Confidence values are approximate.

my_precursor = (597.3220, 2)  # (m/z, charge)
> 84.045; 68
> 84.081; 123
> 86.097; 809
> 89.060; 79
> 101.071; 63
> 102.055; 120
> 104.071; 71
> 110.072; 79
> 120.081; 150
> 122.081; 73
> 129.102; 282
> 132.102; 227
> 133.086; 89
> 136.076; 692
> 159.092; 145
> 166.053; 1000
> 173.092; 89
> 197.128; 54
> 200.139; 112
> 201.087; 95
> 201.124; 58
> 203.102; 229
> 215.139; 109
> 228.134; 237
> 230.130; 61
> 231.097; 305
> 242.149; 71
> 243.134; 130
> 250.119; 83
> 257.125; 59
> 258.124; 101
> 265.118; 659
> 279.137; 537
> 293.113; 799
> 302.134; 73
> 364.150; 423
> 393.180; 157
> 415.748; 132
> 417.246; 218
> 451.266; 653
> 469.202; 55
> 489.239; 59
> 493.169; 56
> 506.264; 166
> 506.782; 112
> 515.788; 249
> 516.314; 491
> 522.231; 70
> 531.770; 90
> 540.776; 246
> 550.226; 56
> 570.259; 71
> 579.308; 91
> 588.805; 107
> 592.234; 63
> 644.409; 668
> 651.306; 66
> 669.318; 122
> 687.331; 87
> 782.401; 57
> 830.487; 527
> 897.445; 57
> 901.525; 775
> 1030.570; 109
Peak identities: 132.102 y1 +L, 417.246 y3 +RE, 516.314 y4 +V, 644.409 y5 +K, 830.487 y6 +W, 415.748 y6++, 901.525 y7 +A, 451.266 y7++, 1030.570 y8 +E, 515.788 y8++, 293.113 b2 +YE, 364.150 b3 +A, 550.226 b4 +W, 531.770 b8++, 243.134 y2-H2O, 506.782 y8-H2O++, 265.118 a2, 522.231 a4, 588.805 precursor-NH3++, 173.092 internal EA-CO, 201.087 internal EA, 230.130 internal AW-CO, 258.124 internal AW, 84.045 imm E-H2O, 84.081 imm K-NH3, 86.097 imm L/I, 102.055 imm E, 136.076 imm Y, 159.092 imm W
Call: YEAWKVREL
ID confidence: 99%
Lower-ranked matches: none
Modified residues: none; Formula: C56H84N14O15; Monoisotopic mass: 1192.6241 Da; Bonds covered: 7 of 8; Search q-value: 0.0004; Protein match: Microfibrillar-associated protein 1 (MFAP1, P55081); Protein positions: 276-284; Neutral mass: 1192.629 Da; Stretches of unproven order: R7-E8
Likely co-fragmented peptide: TEAGQTVINIM[Oxidation], 2+, precursor 596.80. Ions: 166.053 y1, 231.097 b2, 279.137 y2, 302.134 b3, 393.180 y3, 506.264 y4, 687.331 b7

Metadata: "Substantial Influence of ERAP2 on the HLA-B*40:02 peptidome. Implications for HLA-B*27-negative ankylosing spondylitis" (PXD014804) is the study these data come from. Species: Homo sapiens. Experimental condition: strain: HMy2.C1R transfected with HLA-B*40:02; material: B lymphoblastoid cells; extract: HLA class I-bound peptides (W6/32 immunoaffinity, acid elution). Protease treatment was omitted before the peptides were measured. The measurements used Q Exactive as the mass spectrometer and HCD for fragmentation.